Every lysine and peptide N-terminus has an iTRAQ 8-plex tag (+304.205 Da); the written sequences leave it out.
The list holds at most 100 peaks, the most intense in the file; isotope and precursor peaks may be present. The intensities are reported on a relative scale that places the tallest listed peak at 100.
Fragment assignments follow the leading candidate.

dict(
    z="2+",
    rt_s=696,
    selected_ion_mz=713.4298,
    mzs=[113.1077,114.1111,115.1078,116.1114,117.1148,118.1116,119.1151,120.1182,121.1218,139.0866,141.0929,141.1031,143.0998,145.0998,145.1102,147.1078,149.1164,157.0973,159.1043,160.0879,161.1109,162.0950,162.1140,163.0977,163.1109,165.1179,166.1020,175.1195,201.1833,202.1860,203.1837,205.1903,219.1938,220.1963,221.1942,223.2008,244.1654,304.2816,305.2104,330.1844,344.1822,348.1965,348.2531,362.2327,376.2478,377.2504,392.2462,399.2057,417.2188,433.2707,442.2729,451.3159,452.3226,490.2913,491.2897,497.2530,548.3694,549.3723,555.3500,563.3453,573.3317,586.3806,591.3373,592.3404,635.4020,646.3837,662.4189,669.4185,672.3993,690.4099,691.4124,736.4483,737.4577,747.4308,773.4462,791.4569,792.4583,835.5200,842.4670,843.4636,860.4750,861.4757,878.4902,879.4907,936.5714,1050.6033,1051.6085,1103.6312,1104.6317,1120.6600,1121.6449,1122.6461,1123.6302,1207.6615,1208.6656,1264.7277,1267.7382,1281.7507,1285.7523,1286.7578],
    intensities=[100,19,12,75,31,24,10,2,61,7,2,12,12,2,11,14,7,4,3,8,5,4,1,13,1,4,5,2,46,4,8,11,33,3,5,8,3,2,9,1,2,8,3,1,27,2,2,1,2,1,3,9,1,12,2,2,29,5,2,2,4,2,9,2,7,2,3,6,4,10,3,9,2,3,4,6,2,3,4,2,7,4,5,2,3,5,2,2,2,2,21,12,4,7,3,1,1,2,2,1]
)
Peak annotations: 451.3159: y1 +K, 548.3694: y2 +P, 635.4020: y3 +S, 736.4483: y4 +T, 835.5200: y5 +V, 936.5714: y6 +T, 1050.6033: y7 +N, 376.2478: b1 +A, 490.2913: b2 +N, 591.3373: b3 +T, 690.4099: b4 +V, 791.4569: b5 +T, 878.4902: b6 +S, 573.3317: b3-H2O, 672.3993: b4-H2O, 773.4462: b5-H2O, 860.4750: b6-H2O, 348.2531: a1, 563.3453: a3, 305.2104: tag ion, 113.1077: reporter, 114.1111: reporter, 115.1078: reporter, 116.1114: reporter, 117.1148: reporter, 118.1116: reporter, 119.1151: reporter, 120.1182: reporter, 121.1218: reporter, 377.2504: b1 13C, 452.3226: y1 13C, 549.3723: y2 13C, 592.3404: b3 13C, 691.4124: b4 13C, 737.4577: y4 13C, 792.4583: b5 13C, 861.4757: b6-H2O 13C, 879.4907: b6 13C, 1051.6085: y7 13C
Putative IDs:
  ANTVTSPK | confident
Mods: only the fixed ones | Molecular formula: C48[13C]14H108N16[15N]2O19 | Matched intensity: 60% | Backbone bonds with an ion: 7 of 7 | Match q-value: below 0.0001 | Order not fixed by the main ion series: none

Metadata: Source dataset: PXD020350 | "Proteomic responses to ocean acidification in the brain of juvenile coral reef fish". The sample derives from Acanthochromis polyacanthus. Sample details: material: whole brain; time: juvenile, 5 weeks old; extract: protein, tryptic peptides, SCX fractionated; mixed channels: control and elevated CO2 (short-term, long-term, inter-generational) for sensitive and tolerant parental phenotypes. Proteins were digested with trypsin. Mass spectrometer used: Q Exactive HF.